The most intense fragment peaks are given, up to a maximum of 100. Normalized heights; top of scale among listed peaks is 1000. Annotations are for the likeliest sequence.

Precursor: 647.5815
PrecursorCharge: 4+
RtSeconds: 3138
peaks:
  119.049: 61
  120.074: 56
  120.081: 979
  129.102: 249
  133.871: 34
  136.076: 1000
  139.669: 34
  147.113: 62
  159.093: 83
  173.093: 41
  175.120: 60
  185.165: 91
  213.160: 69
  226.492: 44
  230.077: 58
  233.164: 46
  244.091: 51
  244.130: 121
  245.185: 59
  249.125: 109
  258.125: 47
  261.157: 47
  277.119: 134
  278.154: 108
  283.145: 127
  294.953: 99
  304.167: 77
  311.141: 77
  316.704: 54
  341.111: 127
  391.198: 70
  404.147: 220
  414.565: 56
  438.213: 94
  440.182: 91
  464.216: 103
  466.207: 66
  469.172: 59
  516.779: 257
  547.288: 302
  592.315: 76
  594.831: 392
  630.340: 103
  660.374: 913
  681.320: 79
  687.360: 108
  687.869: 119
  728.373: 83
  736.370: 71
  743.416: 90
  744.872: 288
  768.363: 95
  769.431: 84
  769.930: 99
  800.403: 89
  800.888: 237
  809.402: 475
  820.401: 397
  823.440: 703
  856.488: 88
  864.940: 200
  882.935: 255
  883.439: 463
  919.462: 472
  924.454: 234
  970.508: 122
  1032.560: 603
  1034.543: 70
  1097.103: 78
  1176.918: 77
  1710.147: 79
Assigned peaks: 136.076: Y immonium, 120.081: F immonium, 660.374: b6, 823.440: b7, 1032.560: y9, 809.402: y15++, 919.462: y8, 883.439: y16++ isotope, 820.401: y7, 594.831: y11++, 547.288: b5, 744.872: y14++, 516.779: y9++, 882.935: y16++, 129.102: y1-H2O, 800.888: y15-NH3++, 277.119: internal-FE, 283.145: b3-H2O, 970.508: b8, 244.130: b2, 687.869: y13++ isotope, 249.125: internal-FE-CO, 687.360: y13++, 278.154: y2, 464.216: y4, 630.340: y12++, 440.182: internal-YFE, 185.165: internal-VI-CO, 800.403: y15-H2O++, 304.167: internal-GVF, 311.141: internal-YF, 592.315: y5, 736.370: y14-NH3++, 213.160: internal-VI, 147.113: y1, 230.077: internal-DN
Peptide: KDGVFLYFEDNAGVIVNNKGEMK
Confidence: 0.99
Formula: C116H179N29O36S
Matched intensity: 78%
From protein: Large ribosomal subunit protein uL14 (RPL23, P62829)
Protein positions: 91-113
Taxon: Homo sapiens
Neutral mass: 2586.297 Da

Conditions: Species of origin: Homo sapiens. Protease: trypsin. Fragment ions were generated by HCD.